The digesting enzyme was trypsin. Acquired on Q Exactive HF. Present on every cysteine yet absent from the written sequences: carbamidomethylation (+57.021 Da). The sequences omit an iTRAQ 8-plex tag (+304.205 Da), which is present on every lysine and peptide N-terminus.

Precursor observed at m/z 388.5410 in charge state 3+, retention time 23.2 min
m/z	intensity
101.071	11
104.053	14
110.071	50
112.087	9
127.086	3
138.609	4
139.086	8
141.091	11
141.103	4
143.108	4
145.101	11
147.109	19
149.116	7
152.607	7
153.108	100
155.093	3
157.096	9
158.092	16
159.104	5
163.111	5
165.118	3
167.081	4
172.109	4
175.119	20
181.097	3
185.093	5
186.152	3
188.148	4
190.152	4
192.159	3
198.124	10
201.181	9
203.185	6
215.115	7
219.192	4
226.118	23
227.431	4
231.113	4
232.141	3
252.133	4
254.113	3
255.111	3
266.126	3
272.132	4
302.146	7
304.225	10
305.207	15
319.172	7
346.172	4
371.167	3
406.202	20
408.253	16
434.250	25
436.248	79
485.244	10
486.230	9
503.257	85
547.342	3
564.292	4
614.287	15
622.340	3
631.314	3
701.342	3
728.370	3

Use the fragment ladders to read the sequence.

Precursor m/z = 388.5410, charge = 3+, neutral mass = 1162.601 Da.

With water plus a proton (19.018) as the starting point, the y ladder from the C-terminus reads:
y1 175.119: +156.101 = R
y2 232.141: +57.022 = G
y3 319.172: +87.031 = S
y4 406.202: +87.030 = S
y5 503.257: +97.055 = P
y6 631.314: +128.057 = Q
y7 728.370: +97.056 = P
The last y ion falls 435.24 short of MH+, which corresponds to M with the terminal +304.21

The matched sequence, MPQPSSGR, has a theoretical mass of 1162.607 Da.

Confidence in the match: very strong
Labelled peaks: 101.071 imm Q, 104.053 imm M, 112.087 imm R-NH3, 157.096 internal PS-CO, 158.092 y1-NH3, 167.081 internal PS-H2O, 175.119 y1, 185.093 internal PS, 198.124 internal PQ-CO, 215.115 y2-NH3, 226.118 internal PQ, 232.141 y2, 252.133 y5 2+, 302.146 y3-NH3, 319.172 y3, 406.202 y4, 408.253 a1, 436.248 b1, 485.244 y5-H2O, 486.230 y5-NH3, 503.257 y5, 614.287 y6-NH3, 631.314 y6, 728.370 y7